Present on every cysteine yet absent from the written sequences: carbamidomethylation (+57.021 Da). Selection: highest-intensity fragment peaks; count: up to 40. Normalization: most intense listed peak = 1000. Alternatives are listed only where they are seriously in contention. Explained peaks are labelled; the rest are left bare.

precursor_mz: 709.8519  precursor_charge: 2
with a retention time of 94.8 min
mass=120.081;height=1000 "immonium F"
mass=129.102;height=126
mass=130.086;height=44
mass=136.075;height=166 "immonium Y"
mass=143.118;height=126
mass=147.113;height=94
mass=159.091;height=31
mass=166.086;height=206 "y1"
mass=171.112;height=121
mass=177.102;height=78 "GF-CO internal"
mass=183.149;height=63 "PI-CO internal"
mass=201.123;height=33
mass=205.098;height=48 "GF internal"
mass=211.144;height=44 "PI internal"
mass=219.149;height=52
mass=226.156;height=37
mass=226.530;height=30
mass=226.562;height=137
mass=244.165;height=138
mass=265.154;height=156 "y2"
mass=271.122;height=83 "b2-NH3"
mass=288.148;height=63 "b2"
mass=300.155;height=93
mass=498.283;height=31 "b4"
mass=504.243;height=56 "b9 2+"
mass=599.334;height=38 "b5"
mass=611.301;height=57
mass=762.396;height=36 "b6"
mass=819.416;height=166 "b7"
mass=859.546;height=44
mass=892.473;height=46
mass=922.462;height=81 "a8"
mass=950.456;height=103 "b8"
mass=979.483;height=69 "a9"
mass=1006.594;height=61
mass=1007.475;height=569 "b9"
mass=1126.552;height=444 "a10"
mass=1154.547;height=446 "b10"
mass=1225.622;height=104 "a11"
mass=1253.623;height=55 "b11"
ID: MRPITYGMGFVF 0.99
PTMs: none
Molecular formula: C67H99N15O15S2
Explained intensity: 76%
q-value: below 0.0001
Protein: DUF5723 domain-containing protein (Ferpe_0352, H9UAF0)
Neutral mass: 1417.689 Da

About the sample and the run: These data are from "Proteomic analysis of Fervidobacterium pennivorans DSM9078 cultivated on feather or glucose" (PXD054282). The sample was obtained from Fervidobacterium pennivorans DSM 9078. Proteolysis was carried out with trypsin. MS/MS acquired on Orbitrap Exploris 480.